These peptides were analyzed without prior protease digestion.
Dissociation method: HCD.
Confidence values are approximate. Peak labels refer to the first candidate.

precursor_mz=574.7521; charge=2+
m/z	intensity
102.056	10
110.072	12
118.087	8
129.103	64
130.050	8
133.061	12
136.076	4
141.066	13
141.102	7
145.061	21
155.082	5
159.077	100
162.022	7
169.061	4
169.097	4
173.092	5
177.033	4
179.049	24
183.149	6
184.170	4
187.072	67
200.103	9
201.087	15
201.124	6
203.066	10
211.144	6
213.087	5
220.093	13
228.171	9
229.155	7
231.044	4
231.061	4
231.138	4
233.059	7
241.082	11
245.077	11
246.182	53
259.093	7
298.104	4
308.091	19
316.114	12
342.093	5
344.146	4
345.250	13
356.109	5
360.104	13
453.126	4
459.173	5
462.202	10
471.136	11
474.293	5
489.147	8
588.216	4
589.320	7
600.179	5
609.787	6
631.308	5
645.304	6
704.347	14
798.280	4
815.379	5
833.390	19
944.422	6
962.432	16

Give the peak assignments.
y1 +V (118.087), y2 +K (246.182), y3 +V (345.250), y4 +E (474.293), y5 +D (589.320), y6 +D (704.347), y7 +E (833.390), y8 +E (962.432), b2 +DA (187.072), b3 +E (316.114), y2-H2O (228.171), y2-NH3 (229.155), y7-H2O (815.379), y8-H2O (944.422), b2-H2O (169.061), b3-H2O (298.104), a2 (159.077), int AE-CO (173.092), int AE (201.087), int DD-CO (203.066), int DD (231.061), int EE-H2O (241.082), int ED (245.077), int EE (259.093), int EDD-H2O (342.093), int DEV (344.146), int EDD (360.104), int DDEV (459.173), int EEDD (489.147), imm E (102.056)

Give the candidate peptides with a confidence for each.
1. DAEEDDEVKV (confidence 99%)

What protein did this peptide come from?
Cdc42 effector protein 1 (Cdc42ep1, Q91W92), residues 400 to 409.

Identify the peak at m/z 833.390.
Peak m/z 833.390 -> y7: the last 7 residues (EDDEVKV), charge 1+.

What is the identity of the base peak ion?
Ion a2 is the peak at m/z 159.077: the first 2 residues (DA), charge 1+, minus CO.

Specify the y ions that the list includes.
y1, y2, y3, y4, y5, y6, y7 and y8.